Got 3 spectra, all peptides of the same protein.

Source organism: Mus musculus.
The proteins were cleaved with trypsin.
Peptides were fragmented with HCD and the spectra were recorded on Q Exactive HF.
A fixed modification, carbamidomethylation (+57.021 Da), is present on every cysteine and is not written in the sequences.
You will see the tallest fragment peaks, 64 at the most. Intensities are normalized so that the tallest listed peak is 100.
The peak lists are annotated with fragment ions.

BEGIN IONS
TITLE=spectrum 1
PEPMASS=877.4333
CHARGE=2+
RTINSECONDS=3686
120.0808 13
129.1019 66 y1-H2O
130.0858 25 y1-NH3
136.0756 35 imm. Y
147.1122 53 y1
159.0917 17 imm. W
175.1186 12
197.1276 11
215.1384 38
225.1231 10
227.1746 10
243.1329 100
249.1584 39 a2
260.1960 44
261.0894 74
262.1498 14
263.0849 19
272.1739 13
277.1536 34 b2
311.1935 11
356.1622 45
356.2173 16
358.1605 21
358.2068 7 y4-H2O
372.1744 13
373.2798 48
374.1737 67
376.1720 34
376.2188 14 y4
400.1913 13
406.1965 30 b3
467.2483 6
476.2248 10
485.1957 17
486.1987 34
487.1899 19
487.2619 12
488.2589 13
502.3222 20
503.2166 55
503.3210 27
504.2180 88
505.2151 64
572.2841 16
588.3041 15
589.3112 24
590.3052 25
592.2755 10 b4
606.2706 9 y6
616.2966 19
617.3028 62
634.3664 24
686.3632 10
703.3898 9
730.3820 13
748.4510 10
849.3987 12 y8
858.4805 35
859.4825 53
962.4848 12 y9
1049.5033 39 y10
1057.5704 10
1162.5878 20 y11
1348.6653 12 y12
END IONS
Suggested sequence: LYEWISIDKDDTGAK
Estimated probability: 0.99

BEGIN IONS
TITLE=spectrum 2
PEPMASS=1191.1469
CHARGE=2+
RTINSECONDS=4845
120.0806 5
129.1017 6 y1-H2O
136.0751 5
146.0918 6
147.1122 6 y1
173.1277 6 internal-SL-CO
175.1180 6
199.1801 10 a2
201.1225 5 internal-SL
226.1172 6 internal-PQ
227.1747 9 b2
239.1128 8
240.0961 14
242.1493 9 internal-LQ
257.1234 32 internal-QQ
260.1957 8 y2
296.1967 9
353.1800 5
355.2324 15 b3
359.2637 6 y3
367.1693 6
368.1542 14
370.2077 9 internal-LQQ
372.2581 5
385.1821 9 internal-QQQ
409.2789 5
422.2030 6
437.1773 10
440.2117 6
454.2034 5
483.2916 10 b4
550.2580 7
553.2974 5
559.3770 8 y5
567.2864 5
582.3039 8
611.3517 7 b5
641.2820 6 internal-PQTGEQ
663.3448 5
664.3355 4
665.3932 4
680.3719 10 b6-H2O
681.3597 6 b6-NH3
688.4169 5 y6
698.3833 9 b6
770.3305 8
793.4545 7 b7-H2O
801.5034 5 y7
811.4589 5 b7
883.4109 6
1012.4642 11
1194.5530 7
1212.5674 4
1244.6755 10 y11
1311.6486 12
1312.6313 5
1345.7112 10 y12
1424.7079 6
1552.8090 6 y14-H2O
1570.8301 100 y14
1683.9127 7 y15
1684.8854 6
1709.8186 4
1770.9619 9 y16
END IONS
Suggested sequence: LLQQQSLPQTGEQELESLVLK
Estimated probability: 0.99

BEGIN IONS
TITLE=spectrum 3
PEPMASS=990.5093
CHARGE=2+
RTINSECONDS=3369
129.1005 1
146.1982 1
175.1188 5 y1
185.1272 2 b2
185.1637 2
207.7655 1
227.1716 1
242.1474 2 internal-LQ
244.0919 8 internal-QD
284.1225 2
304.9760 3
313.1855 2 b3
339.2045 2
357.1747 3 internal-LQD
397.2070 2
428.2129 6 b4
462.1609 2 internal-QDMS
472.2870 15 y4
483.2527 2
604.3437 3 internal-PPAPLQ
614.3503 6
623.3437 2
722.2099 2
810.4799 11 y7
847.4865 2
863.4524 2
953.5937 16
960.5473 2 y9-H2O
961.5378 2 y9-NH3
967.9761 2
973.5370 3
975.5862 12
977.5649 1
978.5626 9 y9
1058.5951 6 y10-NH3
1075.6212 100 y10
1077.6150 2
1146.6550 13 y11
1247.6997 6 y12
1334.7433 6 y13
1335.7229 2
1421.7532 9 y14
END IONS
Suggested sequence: ALQDMSSTAPPAPLQPSIR
Estimated probability: 0.99

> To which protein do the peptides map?
Phosphatidylinositol 3,4,5-trisphosphate 5-phosphatase 2 (Inppl1, Q6P549).

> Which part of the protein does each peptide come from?
LLQQQSLPQTGEQELESLVLK (247-267), ALQDMSSTAPPAPLQPSIR (285-303), LYEWISIDKDDTGAK (886-900).

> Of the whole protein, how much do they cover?
Residue count: 55 covered of 1257 total (4%).